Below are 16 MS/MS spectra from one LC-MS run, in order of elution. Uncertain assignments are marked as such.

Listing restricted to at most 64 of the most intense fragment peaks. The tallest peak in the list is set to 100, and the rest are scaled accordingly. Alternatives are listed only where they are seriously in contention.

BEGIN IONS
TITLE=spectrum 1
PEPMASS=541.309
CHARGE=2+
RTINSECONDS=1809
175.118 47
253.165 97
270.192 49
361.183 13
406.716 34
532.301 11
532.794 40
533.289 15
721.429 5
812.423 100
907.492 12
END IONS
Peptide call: IRPPKEGER (probable, 90%)
Molecular formula: C46H80N16O14; Bonds covered: 3 of 8; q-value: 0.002; Measured neutral mass: 1080.603 Da
Peaks accounted for: 175.12 y1+; 253.17 b2-NH3+; 270.19 b2+; 361.18 y3+; 406.72 y7++; 532.30 precursor-H2O++; 532.79 precursor-NH3++; 721.43 b6+; 812.42 y7+; 907.49 b8+

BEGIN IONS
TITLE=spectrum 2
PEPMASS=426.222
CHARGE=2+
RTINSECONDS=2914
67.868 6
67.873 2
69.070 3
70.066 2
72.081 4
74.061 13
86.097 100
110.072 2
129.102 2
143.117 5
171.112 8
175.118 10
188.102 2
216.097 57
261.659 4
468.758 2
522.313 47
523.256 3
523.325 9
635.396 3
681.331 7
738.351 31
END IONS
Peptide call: IGGTFNSR (secure, 98%)
Molecular formula: C36H58N12O12; Bonds covered: 4 of 7; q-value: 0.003; Measured neutral mass: 850.429 Da
Peaks accounted for: 74.06 imm T; 86.10 imm L/I; 143.12 a2+; 171.11 b2+; 175.12 y1+; 216.10 internal-GGT; 523.26 y4+; 681.33 y6+; 738.35 y7+

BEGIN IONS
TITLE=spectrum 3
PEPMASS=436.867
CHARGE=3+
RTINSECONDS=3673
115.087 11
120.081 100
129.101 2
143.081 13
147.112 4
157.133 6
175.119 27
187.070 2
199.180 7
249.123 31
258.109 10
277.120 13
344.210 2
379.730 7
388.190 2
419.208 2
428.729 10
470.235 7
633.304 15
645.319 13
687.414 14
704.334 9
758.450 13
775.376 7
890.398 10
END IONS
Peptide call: FEAADAAYHADK (secure, 99%)
Molecular formula: C58H81N15O20; Bonds covered: 7 of 11; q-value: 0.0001; Measured neutral mass: 1307.579 Da
Peaks accounted for: 115.09 internal-AA-CO; 120.08 imm F; 129.10 y1-H2O+; 143.08 internal-AA; 147.11 y1+; 187.07 internal-AD; 249.12 a2+; 258.11 internal-AAD; 277.12 b2+; 388.19 y7++; 470.24 y4+; 633.30 y5+; 704.33 y6+; 775.38 y7+; 890.40 y8+

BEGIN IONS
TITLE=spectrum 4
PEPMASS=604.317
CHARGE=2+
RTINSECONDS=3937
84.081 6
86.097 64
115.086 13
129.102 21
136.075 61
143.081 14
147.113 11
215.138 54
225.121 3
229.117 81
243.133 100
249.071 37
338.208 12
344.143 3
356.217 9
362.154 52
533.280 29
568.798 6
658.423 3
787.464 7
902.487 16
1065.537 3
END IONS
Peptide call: AAYDEAAKGLAK (secure, 99%)
Molecular formula: C53H86N14O18; Bonds covered: 6 of 11; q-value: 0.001; Measured neutral mass: 1206.619 Da
Peaks accounted for: 84.08 imm K-NH3; 86.10 imm L/I; 115.09 a2+; 129.10 y1-H2O+; 136.08 imm Y; 143.08 b2+; 147.11 y1+; 533.28 y10++; 568.80 y11++; 658.42 y7+; 787.46 y8+; 902.49 y9+

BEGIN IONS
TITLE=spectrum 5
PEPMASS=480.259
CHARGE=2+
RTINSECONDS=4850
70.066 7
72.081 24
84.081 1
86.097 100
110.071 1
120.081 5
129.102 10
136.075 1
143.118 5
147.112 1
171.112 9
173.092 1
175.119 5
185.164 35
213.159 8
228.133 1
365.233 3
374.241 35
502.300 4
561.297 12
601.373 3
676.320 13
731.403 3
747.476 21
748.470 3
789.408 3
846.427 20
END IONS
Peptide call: IGLDGEVTR (secure, 99%)
Molecular formula: C40H70N12O15; Bonds covered: 5 of 8; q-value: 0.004; Measured neutral mass: 958.503 Da
Peaks accounted for: 72.08 imm V; 86.10 imm L/I; 143.12 a2+; 171.11 b2+; 175.12 y1+; 561.30 y5+; 676.32 y6+; 789.41 y7+; 846.43 y8+

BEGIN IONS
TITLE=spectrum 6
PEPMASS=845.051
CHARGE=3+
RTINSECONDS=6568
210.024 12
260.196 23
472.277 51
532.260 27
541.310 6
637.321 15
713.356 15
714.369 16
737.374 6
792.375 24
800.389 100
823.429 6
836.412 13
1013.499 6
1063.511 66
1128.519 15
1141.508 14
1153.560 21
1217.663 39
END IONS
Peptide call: INDQGRYYMTYDNVSGDHSGLK (probable, 90%)
Molecular formula: C108H161N31O38S; Bonds covered: 7 of 21; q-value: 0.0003; Measured neutral mass: 2532.131 Da
Peaks accounted for: 260.20 y2+; 541.31 y5+; 713.36 y7+; 800.39 y8+; 1013.50 y10+; 1128.52 y11+; 1141.51 b9+

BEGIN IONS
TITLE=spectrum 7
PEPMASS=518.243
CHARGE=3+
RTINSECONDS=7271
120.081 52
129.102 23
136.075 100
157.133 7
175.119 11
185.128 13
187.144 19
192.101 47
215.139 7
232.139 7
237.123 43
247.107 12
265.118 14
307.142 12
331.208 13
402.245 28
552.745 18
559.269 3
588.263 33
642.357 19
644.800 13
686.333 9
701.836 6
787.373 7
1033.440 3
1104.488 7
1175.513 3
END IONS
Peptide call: YTLAADMTHEIC[+57.0215]K (secure, 99%)
Molecular formula: C66H105N17O22S2; Bonds covered: 7 of 12; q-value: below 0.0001; Measured neutral mass: 1551.707 Da
Peaks accounted for: 129.10 y1-H2O+; 136.08 imm Y; 157.13 internal-LA-CO; 185.13 internal-LA; 187.14 internal-TL-CO; 215.14 internal-TL; 237.12 a2+; 247.11 b2-H2O+; 265.12 b2+; 307.14 y2+; 552.75 y9++; 588.26 y10++; 644.80 y11++; 686.33 y5+; 787.37 y6+; 1033.44 y8+; 1104.49 y9+; 1175.51 y10+

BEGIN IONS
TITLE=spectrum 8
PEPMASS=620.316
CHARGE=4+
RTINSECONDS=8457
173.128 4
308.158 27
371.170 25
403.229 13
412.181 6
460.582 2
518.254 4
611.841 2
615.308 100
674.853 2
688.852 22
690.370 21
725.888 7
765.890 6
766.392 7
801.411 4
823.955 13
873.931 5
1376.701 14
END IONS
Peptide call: KKGFVQC[+57.0215]GVSDGLPGFSVPDAQGK (probable, 90%)
Molecular formula: C109H172N30O34S; Bonds covered: 6 of 23; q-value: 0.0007; Measured neutral mass: 2477.235 Da
Peaks accounted for: 308.16 y6++; 403.23 y4+; 412.18 internal-PDAQ; 518.25 y5+; 615.31 y6+; 688.85 b13++; 765.89 b15++; 766.39 b15++ M+1; 801.41 y8+; 873.93 b17-H2O++; 1376.70 b13+

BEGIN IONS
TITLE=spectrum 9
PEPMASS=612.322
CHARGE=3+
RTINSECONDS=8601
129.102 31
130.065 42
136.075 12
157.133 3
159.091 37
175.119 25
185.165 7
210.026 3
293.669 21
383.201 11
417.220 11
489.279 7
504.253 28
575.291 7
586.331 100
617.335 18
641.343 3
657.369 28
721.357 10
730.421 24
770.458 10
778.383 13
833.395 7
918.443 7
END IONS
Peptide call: AAHALDAAGWTLAPGASVR (probable, 90%)
Molecular formula: C81H127N25O24; Bonds covered: 7 of 18; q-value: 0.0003; Measured neutral mass: 1833.944 Da
Peaks accounted for: 159.09 imm W; 175.12 y1+; 293.67 y6++; 489.28 y5+; 586.33 y6+; 657.37 y7+; 721.36 b8+; 770.46 y8+; 778.38 b9+

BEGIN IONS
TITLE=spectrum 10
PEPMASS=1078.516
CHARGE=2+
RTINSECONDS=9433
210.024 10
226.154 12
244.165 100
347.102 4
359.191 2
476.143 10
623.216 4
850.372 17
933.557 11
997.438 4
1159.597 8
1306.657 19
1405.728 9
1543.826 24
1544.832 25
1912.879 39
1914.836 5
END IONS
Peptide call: C[+57.0215]ADEFKVFTNINSATVDPK (probable, 90%)
Molecular formula: C94H146N24O32S; Bonds covered: 8 of 18; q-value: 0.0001; Measured neutral mass: 2155.017 Da
Peaks accounted for: 226.15 y2-H2O+; 244.17 y2+; 347.10 b3+; 359.19 y3+; 476.14 b4+; 623.22 b5+; 850.37 b7+; 997.44 b8+; 1159.60 y11+; 1306.66 y12+; 1405.73 y13+; 1912.88 b17+

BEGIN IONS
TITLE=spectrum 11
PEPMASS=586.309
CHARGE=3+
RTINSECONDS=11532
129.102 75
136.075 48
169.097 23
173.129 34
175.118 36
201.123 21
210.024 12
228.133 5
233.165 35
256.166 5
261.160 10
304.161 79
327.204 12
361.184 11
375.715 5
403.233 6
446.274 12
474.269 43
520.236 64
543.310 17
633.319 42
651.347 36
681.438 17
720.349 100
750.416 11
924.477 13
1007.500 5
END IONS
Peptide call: KFDFLVSSLSITDER (probable, 85%); else KFDFIVSSLSITDER (outside chance, 10%)
The sequence fits with Ile and with Leu.
Molecular formula: C79H125N19O26; Bonds covered: 8 of 14; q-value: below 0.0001; Measured neutral mass: 1755.905 Da
Peaks accounted for (first sequence): 173.13 internal-SL-CO; 175.12 y1+; 201.12 internal-SL; 233.17 internal-FL-CO; 261.16 internal-FL; 304.16 y2+; 375.72 b6++; 520.24 y4+; 633.32 y5+; 651.35 b5+; 720.35 y6+; 750.42 b6+; 924.48 b8+; 1007.50 y9+

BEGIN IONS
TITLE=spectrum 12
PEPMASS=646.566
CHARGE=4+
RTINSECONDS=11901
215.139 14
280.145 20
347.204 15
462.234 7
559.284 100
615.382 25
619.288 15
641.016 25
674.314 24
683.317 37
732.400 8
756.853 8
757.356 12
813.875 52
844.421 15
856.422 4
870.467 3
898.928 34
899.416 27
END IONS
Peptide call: ARFEFRWEDQFNLGLDPDTAR (secure, 99%)
Molecular formula: C116H167N33O35; Bonds covered: 10 of 20; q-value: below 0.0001; Measured neutral mass: 2582.235 Da
Peaks accounted for: 280.15 y5++; 347.20 y3+; 462.23 y4+; 559.28 y5+; 619.29 b9++; 674.31 y6+; 683.32 b10++; 756.85 b11++; 757.36 b11++ M+1; 813.88 b12++; 844.42 y8+; 898.93 b14++

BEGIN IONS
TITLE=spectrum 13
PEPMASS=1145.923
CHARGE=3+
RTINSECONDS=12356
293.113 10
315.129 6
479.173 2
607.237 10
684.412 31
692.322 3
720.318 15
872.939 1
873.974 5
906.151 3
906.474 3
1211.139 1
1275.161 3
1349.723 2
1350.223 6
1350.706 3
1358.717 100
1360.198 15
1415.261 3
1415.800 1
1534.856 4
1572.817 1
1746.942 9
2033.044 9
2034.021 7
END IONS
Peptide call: YEADQIPAGATLSQLMPDGHLTLTIDPVKGQR (uncertain, 60%)
Measured neutral mass: 3434.747 Da
Peaks accounted for: 293.11 b2+; 315.13 internal-ADQ; 479.17 b4+; 607.24 b5+; 684.41 y6+; 692.32 a6+; 720.32 b6+; 873.97 y16++; 1349.72 y26-H2O++; 1350.22 y26-NH3++; 1358.72 y26++; 1415.26 y27++; 1534.86 y14+; 1746.94 y16+

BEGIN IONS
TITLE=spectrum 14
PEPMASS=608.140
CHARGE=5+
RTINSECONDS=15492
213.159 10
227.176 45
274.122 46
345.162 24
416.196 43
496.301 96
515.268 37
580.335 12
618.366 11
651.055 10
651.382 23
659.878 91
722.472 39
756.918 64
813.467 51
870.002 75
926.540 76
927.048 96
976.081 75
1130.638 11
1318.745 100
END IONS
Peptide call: AAMAAVAEAGSGVVLLLGHPLDGDVLLAHIR (probable, 90%)
Molecular formula: C135H226N38O39S; Bonds covered: 12 of 30; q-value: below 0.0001; Measured neutral mass: 3035.664 Da
Peaks accounted for: 213.16 internal-VL; 227.18 internal-LL; 274.12 b3+; 345.16 b4+; 416.20 b5+; 496.30 y4+; 515.27 b6+; 580.34 y16+++; 651.06 y18+++; 659.88 y12++; 722.47 y6+; 756.92 y14++; 813.47 y15++; 870.00 y16++; 926.54 y17++; 927.05 y17++ M+1; 976.08 y18++; 1318.75 y12+

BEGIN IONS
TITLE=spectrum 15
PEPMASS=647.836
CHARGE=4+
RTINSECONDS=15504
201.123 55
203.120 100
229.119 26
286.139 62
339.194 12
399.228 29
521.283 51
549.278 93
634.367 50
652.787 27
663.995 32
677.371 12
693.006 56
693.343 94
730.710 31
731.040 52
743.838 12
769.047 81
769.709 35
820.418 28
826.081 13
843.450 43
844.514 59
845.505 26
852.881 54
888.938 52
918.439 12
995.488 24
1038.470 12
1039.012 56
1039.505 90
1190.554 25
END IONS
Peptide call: LGLDLSGGVHFLLEVDMDKAMTAR (probable, 90%)
Molecular formula: C113H186N30O35S2; Bonds covered: 9 of 23; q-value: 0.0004; Measured neutral mass: 2587.315 Da
Peaks accounted for: 286.14 internal-GLD; 339.19 y6++; 399.23 b4+; 549.28 y5+; 664.00 y18+++; 677.37 y6+; 693.01 y19+++; 693.34 y19+++ M+1; 730.71 y20+++; 731.04 y20+++ M+1; 769.05 y21+++; 820.42 y14++; 888.94 y15++; 995.49 y18++; 1038.47 y9+; 1039.01 y19++; 1039.51 y19++ M+1

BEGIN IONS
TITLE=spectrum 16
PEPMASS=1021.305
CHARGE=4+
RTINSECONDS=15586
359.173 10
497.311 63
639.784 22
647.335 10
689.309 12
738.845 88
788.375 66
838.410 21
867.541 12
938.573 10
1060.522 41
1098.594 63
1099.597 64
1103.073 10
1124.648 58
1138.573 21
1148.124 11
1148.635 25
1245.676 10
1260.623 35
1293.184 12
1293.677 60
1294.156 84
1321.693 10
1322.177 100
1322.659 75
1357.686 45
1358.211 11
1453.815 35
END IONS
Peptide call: VVC[+57.0215]LFDTERGPMAVVLVGAMIVASIETVWAGLVTPPKR (uncertain, 60%)
Measured neutral mass: 4081.191 Da
Peaks accounted for: 359.17 b3+; 497.31 y4+; 738.85 b13++; 788.38 b14++; 867.54 y8+; 938.57 y9+; 1098.59 y21++; 1124.65 y10+; 1148.12 y22++; 1148.64 y22++ M+1; 1245.68 y24-NH3++; 1453.82 y13+

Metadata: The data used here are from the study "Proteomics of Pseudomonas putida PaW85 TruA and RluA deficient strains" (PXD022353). The sample material stems from Pseudomonas putida KT2440. For digestion, trypsin was used. Instrument: LTQ Orbitrap XL.